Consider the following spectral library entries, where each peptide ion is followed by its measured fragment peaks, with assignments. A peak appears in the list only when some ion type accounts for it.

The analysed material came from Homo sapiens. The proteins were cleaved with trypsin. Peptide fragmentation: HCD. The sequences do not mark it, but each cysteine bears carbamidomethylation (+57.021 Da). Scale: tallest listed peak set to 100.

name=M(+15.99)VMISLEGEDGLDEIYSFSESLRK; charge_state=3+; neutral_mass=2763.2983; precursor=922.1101
                    Mass    RelativeIntensity [%]               annotation
                 219.117                       61                       a2
                 247.112                       71                       b2
                 314.153                       22                 b3-CH4SO
                 378.152                      100                       b3
                 719.402                       24                       y6
                 866.472                       22                       y7
                 953.504                       48                       y8
                 972.966                       29                    y17²⁺
                1037.487                       27                    y18²⁺
                1094.033                       22                    y19²⁺
                1116.563                       56                       y9
                1128.533                       18                y20-H2O²⁺
                1137.548                       49                    y20²⁺
                1194.090                       40                    y21²⁺
                1259.617                       28                    y22²⁺
                1358.688                       21                      y11
                1473.726                       26                      y12
                1643.828                       25                      y14
END
Est. probability: 0.98

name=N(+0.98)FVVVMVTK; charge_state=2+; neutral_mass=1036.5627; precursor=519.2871
                    Mass    RelativeIntensity [%]               annotation
                 120.081                       41                    Imm-F
                 129.102                        8                   y1-H2O
                 130.086                        3                   y1-NH3
                 147.113                        9                       y1
                 171.149                        9           internal VV-CO
                 173.128                        2           internal VT-CO
                 199.144                       11              internal VV
                 201.123                        4              internal VT
                 203.121                        3           internal VM-CO
                 230.149                        3                   y2-H2O
                 231.116                        6              internal VM
                 235.107                      100                       a2
                 245.091                        3                   b2-H2O
                 248.160                       20                       y2
                 263.102                       49                       b2
                 298.212                        9             internal VVV
                 330.184                       14             internal VVM
                 332.162                        2             internal MVT
                 334.175                        2                       a3
                 347.228                       12                       y3
                 362.170                        9                       b3
                 429.252                       14            internal VVVM
                 431.231                        3            internal VMVT
                 433.245                        2                       a4
                 461.238                        2                       b4
                 478.268                       15                       y4
                 577.337                       26                       y5
                 676.406                       39                       y6
                 775.474                       32                       y7
END
Est. probability: 0.99

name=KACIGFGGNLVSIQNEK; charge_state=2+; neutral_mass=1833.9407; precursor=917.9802
                    Mass    RelativeIntensity [%]               annotation
                 129.103                       31                   y1-H2O
                 130.086                       10                   y1-NH3
                 147.112                       12                       y1
                 173.129                       12           internal SI-CO
                 201.123                       12              internal SI
                 214.155                       14           internal IQ-CO
                 242.150                       20              internal IQ
                 246.128                       19           internal CI-CO
                 274.123                       14              internal CI
                 276.156                       20                       y2
                 373.172                       19                   y3-NH3
                 390.198                       62                       y3
                 501.239                       48                   y4-NH3
                 518.258                       31                       y4
                 718.376                      100                       y6
                 817.435                       69                       y7
                 905.413                       23                       b9
                 909.450                       23          precursor-NH3²⁺
                1018.516                       21                      b10
                1117.568                       55                      b11
                1158.603                       20                      y11
                1362.716                       94                      y13
END
Est. probability: 0.99